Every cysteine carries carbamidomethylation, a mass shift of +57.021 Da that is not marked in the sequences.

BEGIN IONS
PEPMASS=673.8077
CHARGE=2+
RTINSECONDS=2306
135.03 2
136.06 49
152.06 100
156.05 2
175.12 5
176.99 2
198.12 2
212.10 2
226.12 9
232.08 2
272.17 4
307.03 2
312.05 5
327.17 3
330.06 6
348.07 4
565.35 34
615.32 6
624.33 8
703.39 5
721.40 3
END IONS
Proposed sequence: no peptide assigned
Observed mass: 1345.601 Da

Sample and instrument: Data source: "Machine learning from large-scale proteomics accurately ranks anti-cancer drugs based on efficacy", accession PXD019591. The sample comes from Homo sapiens. Sample conditions: material: cancer cell line. Digest: trypsin. MS/MS acquired on Q Exactive Plus.